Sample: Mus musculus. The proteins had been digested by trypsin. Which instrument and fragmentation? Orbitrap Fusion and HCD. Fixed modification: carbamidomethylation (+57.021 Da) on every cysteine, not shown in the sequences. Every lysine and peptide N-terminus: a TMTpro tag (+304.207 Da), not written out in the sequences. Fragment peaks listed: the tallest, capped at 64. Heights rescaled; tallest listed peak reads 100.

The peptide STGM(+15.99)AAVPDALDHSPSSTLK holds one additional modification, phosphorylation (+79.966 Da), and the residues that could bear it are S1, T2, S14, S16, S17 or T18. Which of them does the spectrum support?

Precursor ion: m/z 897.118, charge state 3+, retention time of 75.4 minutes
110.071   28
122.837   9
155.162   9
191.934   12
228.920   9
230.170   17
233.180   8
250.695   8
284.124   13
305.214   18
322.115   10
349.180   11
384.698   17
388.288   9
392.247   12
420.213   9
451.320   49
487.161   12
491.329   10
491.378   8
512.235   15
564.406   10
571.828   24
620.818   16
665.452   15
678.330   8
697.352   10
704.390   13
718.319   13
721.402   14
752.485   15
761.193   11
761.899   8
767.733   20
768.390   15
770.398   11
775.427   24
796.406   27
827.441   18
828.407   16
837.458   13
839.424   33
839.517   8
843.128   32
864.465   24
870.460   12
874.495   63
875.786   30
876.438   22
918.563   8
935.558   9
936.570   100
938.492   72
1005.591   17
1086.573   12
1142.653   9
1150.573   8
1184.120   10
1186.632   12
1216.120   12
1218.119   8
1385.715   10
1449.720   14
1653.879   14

The observation of y5 at 839.517 and y6 at 936.570 is consistent with S14 and inconsistent with S16. Supporting ion data: y4 at 752.485, y5 at 839.517 and y6 at 936.570. Fit: S14, not S17. Compatible with y3 at 665.452, y4 at 752.485 and y6 at 936.570: S14. Not compatible: T18. Position of the modification: S14. Written out: STGM(+15.99)AAVPDALDHS(+79.97)PSSTLK.

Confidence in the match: 99%
Ion assignments: 451.32: y1 | 564.41: y2 | 665.45: y3 | 752.49: y4 | 839.52: y5 | 936.57: y6 | 620.82: y8^2 | 678.33: y9^2 | 770.40: y11^2 | 876.44: y13^2 | 392.25: b1 | 697.35: b4 | 768.39: b5 | 839.42: b6 | 938.49: b7 | 1150.57: b9 | 1449.72: b12 | 918.56: y6-H2O | 1005.59: y7-H3PO4 | 1142.65: y8-H3PO4 | 571.83: y8-H3PO4^2 | 721.40: y11-H3PO4^2 | 1653.88: y13-H3PO4 | 827.44: y13-H3PO4^2 | 704.39: b5-CH4SO | 775.43: b6-CH4SO | 874.50: b7-CH4SO | 1086.57: b9-CH4SO | 828.41: b14-H3PO4^2 | 864.47: p-H3PO4^3 | 875.79: p-CH4SO^3 | 284.12: internal PDA | 512.24: internal PDALD | 110.07: immonium H | 305.21: whole tag